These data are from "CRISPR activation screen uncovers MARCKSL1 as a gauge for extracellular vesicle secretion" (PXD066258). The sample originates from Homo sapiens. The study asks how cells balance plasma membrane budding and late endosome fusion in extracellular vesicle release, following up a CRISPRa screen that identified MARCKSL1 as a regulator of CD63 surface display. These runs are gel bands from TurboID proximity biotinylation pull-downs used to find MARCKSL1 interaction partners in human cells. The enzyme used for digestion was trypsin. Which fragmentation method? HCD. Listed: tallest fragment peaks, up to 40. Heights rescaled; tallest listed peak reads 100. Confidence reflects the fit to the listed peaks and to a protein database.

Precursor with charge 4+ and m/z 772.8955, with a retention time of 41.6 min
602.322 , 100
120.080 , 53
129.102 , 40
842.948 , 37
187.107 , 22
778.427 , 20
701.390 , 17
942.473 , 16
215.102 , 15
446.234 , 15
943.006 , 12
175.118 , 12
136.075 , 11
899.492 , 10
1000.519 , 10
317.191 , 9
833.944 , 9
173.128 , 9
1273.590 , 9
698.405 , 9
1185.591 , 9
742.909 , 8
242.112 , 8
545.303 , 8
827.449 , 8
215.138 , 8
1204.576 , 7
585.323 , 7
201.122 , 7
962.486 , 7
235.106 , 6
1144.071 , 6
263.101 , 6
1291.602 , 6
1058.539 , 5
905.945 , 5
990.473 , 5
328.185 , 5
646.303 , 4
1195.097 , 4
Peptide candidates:
#1 DVIKEIEDFDSLEALRLEGNTVGVEAAR - near certain
Mods: none; Formula: C133H218N36O48; Calculated mass: 3087.5724 Da; Precursor error: -6.3 ppm; Intensity explained: 85%; From protein: Ran GTPase-activating protein 1 (RANGAP1, P46060); Order not shown by the fragments: D1-V2, K4-E5, L15-E18, G19-N20
Annotation: 175.118 -> y1; 317.191 -> y3; 446.234 -> y4; 545.303 -> y5; 602.322 -> y6; 701.390 -> y7; 742.909 -> y14++; 778.427 -> y15++; 842.948 -> y16++; 899.492 -> y17++; 943.006 -> y18++; 1000.519 -> y19++; 215.102 -> b2; 328.185 -> b3; 585.323 -> b5; 698.405 -> b6; 827.449 -> b7; 942.473 -> b8; 1204.576 -> b10; 1291.602 -> b11; 646.303 -> b11++; 1058.539 -> b18++; 1144.071 -> b20++; 833.944 -> y16-H2O++; 1273.590 -> b11-H2O; 1185.591 -> b21-H2O++; 187.107 -> a2; 173.128 -> internal SL-CO; 201.122 -> internal SL; 235.106 -> internal DF-CO; 263.101 -> internal DF; 120.080 -> imm. F